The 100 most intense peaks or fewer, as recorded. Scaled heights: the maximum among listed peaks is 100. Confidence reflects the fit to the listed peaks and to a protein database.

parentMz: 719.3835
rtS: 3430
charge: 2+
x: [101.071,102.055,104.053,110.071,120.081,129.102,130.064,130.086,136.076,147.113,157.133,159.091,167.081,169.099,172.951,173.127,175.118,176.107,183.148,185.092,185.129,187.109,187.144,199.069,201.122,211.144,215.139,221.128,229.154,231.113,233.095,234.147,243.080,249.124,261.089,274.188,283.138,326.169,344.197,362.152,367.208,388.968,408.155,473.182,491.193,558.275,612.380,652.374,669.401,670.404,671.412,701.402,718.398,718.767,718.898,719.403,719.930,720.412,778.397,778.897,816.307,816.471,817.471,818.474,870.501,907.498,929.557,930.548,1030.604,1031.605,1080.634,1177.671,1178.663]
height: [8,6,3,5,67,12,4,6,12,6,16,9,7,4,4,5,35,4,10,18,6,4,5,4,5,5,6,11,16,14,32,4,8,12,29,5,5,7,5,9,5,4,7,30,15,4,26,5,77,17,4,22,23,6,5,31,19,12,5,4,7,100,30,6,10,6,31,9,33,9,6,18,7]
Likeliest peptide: EMFTLFGPQLVR, secure, 99%
Elemental formula: C67H104N16O17S; Monoisotopic mass: 1436.7486 Da; Intensity explained: 61%; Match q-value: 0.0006; Neutral mass: 1436.752 Da; Residues whose order the peaks leave open: E1-M2, P8-L10
Annotation:
y1 175.12
y2 274.19
y5 612.38
y6 669.40
y7 816.47
y8 929.56
y9 1030.60
y10 1177.67
b2 261.09
b3 408.16
y6-NH3 652.37
b2-H2O 243.08
b4-H2O 491.19
a1 102.06
a2 233.10
internal TL-CO 187.14
internal TL 215.14
internal FT-CO 221.13
internal FT-H2O 231.11
internal FT 249.12
internal GPQ 283.14
immonium Q 101.07
immonium M 104.05
immonium F 120.08
y6 13C 670.40
y6 13C2 671.41
y7 13C 817.47
y7 13C2 818.47
y9 13C 1031.61

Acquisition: The protease here was trypsin. MS instrument: Q Exactive HF.